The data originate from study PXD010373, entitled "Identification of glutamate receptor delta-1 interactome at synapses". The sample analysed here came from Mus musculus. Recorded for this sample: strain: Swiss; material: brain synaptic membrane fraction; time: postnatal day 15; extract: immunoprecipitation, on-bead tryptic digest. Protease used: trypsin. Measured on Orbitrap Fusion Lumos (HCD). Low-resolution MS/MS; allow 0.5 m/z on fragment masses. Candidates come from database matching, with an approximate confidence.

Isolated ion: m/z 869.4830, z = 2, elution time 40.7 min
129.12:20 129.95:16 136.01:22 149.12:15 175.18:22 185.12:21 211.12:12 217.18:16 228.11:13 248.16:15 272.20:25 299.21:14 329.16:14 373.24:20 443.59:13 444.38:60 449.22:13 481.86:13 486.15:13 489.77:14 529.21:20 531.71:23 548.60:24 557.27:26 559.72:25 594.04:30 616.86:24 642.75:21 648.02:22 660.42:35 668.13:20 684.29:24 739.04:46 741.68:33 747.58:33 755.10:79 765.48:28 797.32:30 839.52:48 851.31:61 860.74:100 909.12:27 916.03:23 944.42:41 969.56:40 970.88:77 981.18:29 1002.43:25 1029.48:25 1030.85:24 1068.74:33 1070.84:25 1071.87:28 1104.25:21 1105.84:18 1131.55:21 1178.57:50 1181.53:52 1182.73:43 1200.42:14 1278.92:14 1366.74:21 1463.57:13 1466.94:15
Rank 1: MIQAILVFNNHGKPR (confidence 0.99)
Mods: none; Monoisotopic mass: 1736.9508 Da; Explained intensity: 28%; Cleavages seen: 9 of 14; Source protein: AP-3 complex subunit sigma-2 (Ap3s2, Q8BSZ2); Position in protein: 1-15; Organism: Mus musculus; Measured neutral mass: 1736.951 Da; Residues whose order the peaks leave open: M1-I2, F8-N9, N10-K13
Assignments:
mz,ion
175.18,y1
217.18,a2
272.20,y2
373.24,b3
444.38,b4
529.21,a5
557.27,b5
648.02,y11++
747.58,y13++
860.74,precursor-H2O++
969.56,y8
1030.85,b9
1068.74,y9
1181.53,y10
1466.94,b13